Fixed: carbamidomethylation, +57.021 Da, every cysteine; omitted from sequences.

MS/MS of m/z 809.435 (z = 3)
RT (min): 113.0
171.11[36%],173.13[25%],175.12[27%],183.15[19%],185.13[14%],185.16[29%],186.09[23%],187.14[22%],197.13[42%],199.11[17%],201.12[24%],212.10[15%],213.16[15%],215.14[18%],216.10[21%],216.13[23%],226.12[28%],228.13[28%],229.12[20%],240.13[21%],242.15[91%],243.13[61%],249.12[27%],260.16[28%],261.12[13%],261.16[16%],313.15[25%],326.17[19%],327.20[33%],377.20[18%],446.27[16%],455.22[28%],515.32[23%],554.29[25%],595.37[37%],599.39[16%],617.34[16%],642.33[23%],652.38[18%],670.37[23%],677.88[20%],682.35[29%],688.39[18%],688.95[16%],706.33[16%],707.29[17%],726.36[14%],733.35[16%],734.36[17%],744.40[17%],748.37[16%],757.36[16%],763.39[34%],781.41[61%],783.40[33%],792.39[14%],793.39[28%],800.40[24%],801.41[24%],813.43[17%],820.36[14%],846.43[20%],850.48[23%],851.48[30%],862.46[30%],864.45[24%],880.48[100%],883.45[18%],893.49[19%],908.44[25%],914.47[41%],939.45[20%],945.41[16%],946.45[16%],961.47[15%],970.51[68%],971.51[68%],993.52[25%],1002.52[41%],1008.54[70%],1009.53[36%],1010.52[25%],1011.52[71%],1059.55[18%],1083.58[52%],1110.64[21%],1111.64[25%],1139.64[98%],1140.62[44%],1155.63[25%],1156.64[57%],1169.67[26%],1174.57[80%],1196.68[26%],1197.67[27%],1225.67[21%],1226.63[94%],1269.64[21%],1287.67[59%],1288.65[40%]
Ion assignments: y2 = 260.16, y7 = 813.43, y10 = 1139.64, b2 = 229.12, b7 = 763.39, b8 = 864.45, b9 = 1011.52, b10 = 1174.57, b11 = 1287.67, y2-18 = 242.15, y2-17 = 243.13, b4-17(2+) = 199.11, b8-18 = 846.43, b9-18 = 993.52, b11-18 = 1269.64, a2 = 201.12
ID: IDKGTTFTFYIPTKPLDEVQI (good, 90%)
Modified residues: none | Formula: C114H176N24O34 | Cleavages seen: 8 of 20 | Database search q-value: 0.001 | From protein: histidine kinase (BATR1942_09435, A0ABM5LY18) | Location: 575-595 | Protein's organism: Bacillus atrophaeus

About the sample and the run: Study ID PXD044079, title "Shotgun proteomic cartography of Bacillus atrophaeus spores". Taxonomy: Bacillus atrophaeus ATCC 9372. Sample conditions: strain: ATCC 9372; material: spores; extract: SDS-PAGE single band, trypsin digest. The protease used was trypsin. Instrument for these spectra: Q Exactive HF.